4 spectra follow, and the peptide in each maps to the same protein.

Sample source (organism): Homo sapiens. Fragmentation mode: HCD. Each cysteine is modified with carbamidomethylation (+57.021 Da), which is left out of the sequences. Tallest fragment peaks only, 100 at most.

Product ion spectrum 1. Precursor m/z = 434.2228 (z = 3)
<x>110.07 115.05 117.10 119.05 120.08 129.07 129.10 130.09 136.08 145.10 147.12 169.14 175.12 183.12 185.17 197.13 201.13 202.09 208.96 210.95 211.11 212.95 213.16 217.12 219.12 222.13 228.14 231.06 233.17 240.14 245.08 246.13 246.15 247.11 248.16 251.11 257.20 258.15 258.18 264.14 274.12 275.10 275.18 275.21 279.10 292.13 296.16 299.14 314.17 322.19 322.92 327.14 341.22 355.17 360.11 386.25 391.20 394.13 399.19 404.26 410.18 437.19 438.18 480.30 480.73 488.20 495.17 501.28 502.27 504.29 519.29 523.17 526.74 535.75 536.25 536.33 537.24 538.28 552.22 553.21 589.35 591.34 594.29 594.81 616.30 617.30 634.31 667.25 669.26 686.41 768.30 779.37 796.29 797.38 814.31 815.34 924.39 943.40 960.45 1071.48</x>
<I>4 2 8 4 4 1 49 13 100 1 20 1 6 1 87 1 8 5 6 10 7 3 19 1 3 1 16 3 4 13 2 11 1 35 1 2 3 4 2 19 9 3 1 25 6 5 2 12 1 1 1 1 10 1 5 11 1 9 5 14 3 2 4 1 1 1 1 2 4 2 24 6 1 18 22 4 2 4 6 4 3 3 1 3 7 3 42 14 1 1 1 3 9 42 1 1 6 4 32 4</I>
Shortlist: {"LVQYYDDEKK": "99%"}
Explained peaks: 136.08 is immonium Y, 185.17 is a2, 129.10 is y1-H2O, 797.38 is y6, 634.31 is y5, 960.45 is y7, 275.21 is y2, 519.29 is y4, 536.25 is y8-NH3++, 147.12 is y1, 264.14 is QY-CO internal, 213.16 is b2, 535.75 is y8-H2O++, 228.14 is VQ internal, 404.26 is y3, 130.09 is y1-NH3, 240.14 is EK-H2O internal, 299.14 is YY-CO internal, 386.25 is y3-H2O, 341.22 is b3, 394.13 is YDD internal, 616.30 is y5-H2O, 523.17 is YDDE internal, 279.10 is YD internal, 399.19 is y6++, 292.13 is QY internal, 360.11 is DDE internal, 1071.48 is y8-NH3, 258.15 is EK internal, 257.20 is y2-H2O, 779.37 is y6-H2O, 231.06 is DD internal, 245.08 is DE internal, 258.18 is y2-NH3, 504.29 is b4, 251.11 is YD-CO internal, 501.28 is y4-H2O, 327.14 is YY internal, 480.73 is y7++, 488.20 is DDEK internal, 594.29 is y9++

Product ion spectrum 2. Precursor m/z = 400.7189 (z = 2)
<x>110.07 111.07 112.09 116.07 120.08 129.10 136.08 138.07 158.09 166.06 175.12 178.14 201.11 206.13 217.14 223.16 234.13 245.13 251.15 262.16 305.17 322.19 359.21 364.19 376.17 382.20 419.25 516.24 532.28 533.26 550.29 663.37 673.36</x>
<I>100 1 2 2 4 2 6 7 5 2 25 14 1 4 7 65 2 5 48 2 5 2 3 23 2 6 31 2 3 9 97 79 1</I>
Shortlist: {"HLMPFR": "99%"}
Explained peaks: 110.07 is immonium H, 550.29 is y4, 663.37 is y5, 223.16 is a2, 251.15 is b2, 419.25 is y3, 175.12 is y1, 364.19 is b3-H2O, 533.26 is y4-NH3, 217.14 is PF-CO internal, 382.20 is b3, 245.13 is PF internal, 158.09 is y1-NH3, 305.17 is y2-NH3, 120.08 is immonium F, 532.28 is y4-H2O, 376.17 is MPF internal, 322.19 is y2, 112.09 is immonium R-NH3

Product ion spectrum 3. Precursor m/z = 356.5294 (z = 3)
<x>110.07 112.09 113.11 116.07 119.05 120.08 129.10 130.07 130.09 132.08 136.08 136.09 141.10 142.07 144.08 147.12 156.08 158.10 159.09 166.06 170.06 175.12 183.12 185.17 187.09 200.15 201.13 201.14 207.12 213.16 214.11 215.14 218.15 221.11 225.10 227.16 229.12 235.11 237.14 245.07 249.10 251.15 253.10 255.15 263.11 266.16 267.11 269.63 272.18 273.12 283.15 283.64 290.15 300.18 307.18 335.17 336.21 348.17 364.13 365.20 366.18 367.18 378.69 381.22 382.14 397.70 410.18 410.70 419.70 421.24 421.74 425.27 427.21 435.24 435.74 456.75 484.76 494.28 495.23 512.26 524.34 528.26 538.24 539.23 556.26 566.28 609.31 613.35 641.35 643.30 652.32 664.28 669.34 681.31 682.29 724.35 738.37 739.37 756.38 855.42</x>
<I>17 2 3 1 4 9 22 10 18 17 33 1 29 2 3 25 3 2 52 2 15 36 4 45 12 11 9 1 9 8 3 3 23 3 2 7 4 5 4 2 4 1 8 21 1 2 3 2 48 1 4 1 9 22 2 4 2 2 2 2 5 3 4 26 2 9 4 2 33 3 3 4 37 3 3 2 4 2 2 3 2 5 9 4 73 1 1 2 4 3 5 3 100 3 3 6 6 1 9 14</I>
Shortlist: {"VLWLEHDR": "99%"}
Explained peaks: 669.34 is y5, 556.26 is y4, 159.09 is immonium W, 272.18 is LW-CO internal, 185.17 is a2, 427.21 is y3, 175.12 is y1, 419.70 is y6-NH3++, 300.18 is LW internal, 110.07 is immonium H, 855.42 is y6, 290.15 is y2, 538.24 is y4-H2O, 253.10 is HD internal, 213.16 is b2, 652.32 is y5-NH3, 539.23 is y4-NH3, 335.17 is y5++, 249.10 is EH-H2O internal, 410.18 is y3-NH3, 484.76 is y7++, 267.11 is EH internal, 214.11 is y3++, 364.13 is EHD-H2O internal, 225.10 is HD-CO internal, 495.23 is LEHD internal, 269.63 is y4-H2O++, 112.09 is immonium R-NH3, 158.10 is y1-NH3, 382.14 is EHD internal, 566.28 is WLEH internal, 273.12 is y2-NH3

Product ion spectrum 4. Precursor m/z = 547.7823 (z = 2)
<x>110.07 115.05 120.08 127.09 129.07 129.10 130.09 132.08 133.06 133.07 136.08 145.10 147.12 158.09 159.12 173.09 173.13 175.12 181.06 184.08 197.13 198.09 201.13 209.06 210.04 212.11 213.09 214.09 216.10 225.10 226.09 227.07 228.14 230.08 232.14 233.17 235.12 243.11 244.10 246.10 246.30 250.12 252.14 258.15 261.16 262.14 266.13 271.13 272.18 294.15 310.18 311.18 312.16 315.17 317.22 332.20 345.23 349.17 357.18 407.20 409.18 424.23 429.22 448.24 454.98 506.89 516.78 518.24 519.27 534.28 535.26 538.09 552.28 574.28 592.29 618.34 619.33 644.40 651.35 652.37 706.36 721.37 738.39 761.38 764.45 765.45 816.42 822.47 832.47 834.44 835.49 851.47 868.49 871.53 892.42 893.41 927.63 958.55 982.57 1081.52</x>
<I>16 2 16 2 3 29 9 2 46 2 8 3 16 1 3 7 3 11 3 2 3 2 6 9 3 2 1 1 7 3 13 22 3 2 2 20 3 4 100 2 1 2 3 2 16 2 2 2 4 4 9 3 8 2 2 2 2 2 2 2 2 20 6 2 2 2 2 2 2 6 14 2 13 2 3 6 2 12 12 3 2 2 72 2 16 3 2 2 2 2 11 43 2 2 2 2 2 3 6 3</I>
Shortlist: {"DQISVQNYK": "99%"}
Explained peaks: 244.10 is b2, 738.39 is y6, 851.47 is y7, 129.10 is y1-H2O, 227.07 is b2-NH3, 424.23 is y3, 147.12 is y1, 535.26 is y4-NH3, 226.09 is b2-H2O, 552.28 is y4, 651.35 is y5, 130.09 is y1-NH3, 310.18 is y2, 136.08 is immonium Y, 216.10 is a2, 201.13 is IS internal, 429.22 is SVQN internal, 534.28 is y4-H2O, 243.11 is QN internal, 173.13 is IS-CO internal, 228.14 is VQ internal, 834.44 is y7-NH3, 407.20 is y3-NH3, 357.18 is b3, 315.17 is SVQ internal

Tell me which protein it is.
Kelch-like protein 14 (KLHL14, Q9P2G3).

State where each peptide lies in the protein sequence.
DQISVQNYK (179-187), VLWLEHDR (243-250), HLMPFR (301-306), LVQYYDDEKK (341-350).

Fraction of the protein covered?
Of 628 residues, they cover 33 (5%).